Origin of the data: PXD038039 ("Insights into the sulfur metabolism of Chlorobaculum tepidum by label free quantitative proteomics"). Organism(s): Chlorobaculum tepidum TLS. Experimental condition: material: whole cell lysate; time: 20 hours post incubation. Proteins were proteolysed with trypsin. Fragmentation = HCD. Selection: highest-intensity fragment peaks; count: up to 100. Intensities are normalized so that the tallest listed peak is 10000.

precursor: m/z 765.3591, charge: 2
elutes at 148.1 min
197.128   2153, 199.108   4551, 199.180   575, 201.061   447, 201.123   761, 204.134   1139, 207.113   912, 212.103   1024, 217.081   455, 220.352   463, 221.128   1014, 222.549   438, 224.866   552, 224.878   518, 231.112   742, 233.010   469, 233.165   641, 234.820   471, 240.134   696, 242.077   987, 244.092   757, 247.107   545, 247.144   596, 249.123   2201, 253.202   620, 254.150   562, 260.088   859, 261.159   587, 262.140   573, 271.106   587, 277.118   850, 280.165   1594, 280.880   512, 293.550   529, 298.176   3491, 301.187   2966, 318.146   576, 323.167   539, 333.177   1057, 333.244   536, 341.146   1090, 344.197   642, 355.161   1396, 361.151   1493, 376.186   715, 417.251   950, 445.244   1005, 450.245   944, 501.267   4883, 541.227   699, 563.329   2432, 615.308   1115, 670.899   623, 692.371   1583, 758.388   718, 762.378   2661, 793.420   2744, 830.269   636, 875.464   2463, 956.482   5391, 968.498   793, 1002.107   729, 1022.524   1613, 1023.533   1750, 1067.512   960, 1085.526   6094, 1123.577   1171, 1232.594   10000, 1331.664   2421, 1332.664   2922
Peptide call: GDSFTFIFNPAADK (probable)
Modified residues: none
Theoretical neutral mass: 1528.7198 Da
Error: -10.6 ppm
Matched intensity: 19%
Cleavages seen: 9 of 13
From protein: BmrU protein (bmrU, Q8KC59)
Location: 6-19
Species: Chlorobaculum tepidum
Termini: one end was not made by the enzyme
Assignments: y5 at 501.267, y7 at 762.378, y8 at 875.464, y9 M+1 at 1023.533, y9 at 1022.524, y10 at 1123.577, y6 at 615.308, y3 at 333.177, b3-H2O at 242.077, b3 at 260.088, y2 at 262.140